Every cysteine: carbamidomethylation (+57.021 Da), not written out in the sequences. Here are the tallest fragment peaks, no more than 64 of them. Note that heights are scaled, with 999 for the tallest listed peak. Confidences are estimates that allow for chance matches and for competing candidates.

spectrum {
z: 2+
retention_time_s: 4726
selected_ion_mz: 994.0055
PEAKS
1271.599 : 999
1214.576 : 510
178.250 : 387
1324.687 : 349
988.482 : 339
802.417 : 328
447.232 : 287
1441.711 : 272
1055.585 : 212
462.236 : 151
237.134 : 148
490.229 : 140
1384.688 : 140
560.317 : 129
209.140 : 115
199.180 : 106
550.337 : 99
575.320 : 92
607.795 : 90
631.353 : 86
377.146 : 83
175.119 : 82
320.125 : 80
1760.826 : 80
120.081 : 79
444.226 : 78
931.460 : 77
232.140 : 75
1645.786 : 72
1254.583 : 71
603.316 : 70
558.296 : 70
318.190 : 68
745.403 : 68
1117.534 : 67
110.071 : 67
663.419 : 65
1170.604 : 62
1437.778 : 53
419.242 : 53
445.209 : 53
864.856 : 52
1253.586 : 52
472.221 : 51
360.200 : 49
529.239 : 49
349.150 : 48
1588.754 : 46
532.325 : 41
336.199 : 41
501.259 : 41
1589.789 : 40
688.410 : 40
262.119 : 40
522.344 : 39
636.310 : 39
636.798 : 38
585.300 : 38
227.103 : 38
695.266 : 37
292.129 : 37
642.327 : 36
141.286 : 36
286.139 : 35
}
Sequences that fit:
* ILDGFGLGPEGEGNAISQGR [90%]
Elemental formula: C85H135N25O30 | Theoretical neutral mass: 1985.9807 Da | Precursor error: +7.9 ppm | Matched intensity: 62% | Bond coverage: 17 of 19 | Observed mass: 1985.996 Da | Order not shown by the fragments: G4-F5
Marked peaks:
- F immonium, 120.08
- y1, 175.12
- a2, 199.18
- internal-PE, 227.10
- y2, 232.14
- internal-GFG, 262.12
- internal-LDG, 286.14
- internal-DGF, 320.13
- y3, 360.20
- internal-DGFG, 377.15
- y4, 447.23
- y5, 560.32
- a6, 575.32
- b6-H2O, 585.30
- b6, 603.32
- y12^2, 607.80
- y6, 631.35
- y13^2, 636.31
- y7, 745.40
- y8, 802.42
- y9, 931.46
- y10, 988.48
- y11, 1117.53
- y12, 1214.58
- y13-H2O, 1253.59
- y13-NH3, 1254.58
- y13, 1271.60
- y14, 1384.69
- y15, 1441.71
- y17, 1645.79
- y18, 1760.83

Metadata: The sample was taken from Moorella thermoacetica ATCC 39073. The sample: strain: ATCC 39073. Proteins were digested with trypsin. Setup: Orbitrap Fusion Lumos, HCD.